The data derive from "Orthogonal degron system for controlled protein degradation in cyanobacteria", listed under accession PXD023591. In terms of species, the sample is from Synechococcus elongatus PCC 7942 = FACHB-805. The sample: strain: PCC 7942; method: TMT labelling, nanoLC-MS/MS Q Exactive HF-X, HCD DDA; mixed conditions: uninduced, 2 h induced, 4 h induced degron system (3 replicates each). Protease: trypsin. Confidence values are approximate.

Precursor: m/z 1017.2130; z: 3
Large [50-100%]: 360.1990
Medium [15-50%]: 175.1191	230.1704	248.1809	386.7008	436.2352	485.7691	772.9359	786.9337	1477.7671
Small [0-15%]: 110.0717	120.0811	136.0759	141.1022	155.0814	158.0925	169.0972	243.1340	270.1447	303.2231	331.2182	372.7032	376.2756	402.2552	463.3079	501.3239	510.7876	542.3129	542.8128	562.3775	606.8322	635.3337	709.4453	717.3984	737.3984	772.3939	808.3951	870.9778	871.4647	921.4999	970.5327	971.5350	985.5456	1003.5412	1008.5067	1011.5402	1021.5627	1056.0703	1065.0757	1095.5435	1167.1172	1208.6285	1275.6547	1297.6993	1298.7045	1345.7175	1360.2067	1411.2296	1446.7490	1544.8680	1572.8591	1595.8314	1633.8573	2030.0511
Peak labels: 175.12 (y1) | 360.20 (y3) | 808.40 (y7) | 1008.51 (y9) | 1095.54 (y10) | 1208.63 (y11) | 1477.77 (y14) | 1633.86 (y16) | 2030.05 (y20) | 1167.12 (y22²⁺) | 1360.21 (y26²⁺) | 331.22 (b1) | 402.26 (b2) | 501.32 (b3) | 717.40 (b5) | 510.79 (b7²⁺) | 737.40 (b12²⁺) | 1572.86 (b13) | 786.93 (b13²⁺) | 870.98 (b15²⁺) | 921.50 (b16²⁺) | 1021.56 (b18²⁺) | 1065.08 (b19²⁺) | 1345.72 (b24²⁺) | 158.09 (y1-NH3) | 1003.54 (b7-NH3) | 1056.07 (b19-H2O²⁺) | 303.22 (a1) | 1544.87 (a13) | 1011.54 (prec-NH3³⁺) | 141.10 (PA-CO internal) | 155.08 (PG internal) | 169.10 (PA internal) | 243.13 (LE internal) | 270.14 (PAT internal) | 120.08 (imm. F) | 230.17 (intact tag)
Top candidate: (+229.16)-TAVSEFRPGLEGVPATLSSISFVDGQR
Match confidence: 0.99
Modified residues: a TMT 6/10/11-plex tag on the N-terminus | Chemical formula: C132[13C]4H218N35[15N]O43 | Error: +2.9 ppm | Matched intensity: 61% | Order not shown by the fragments: S4-E5, F6-R7, P8-E11, P14-A15, S21-D24, G25-Q26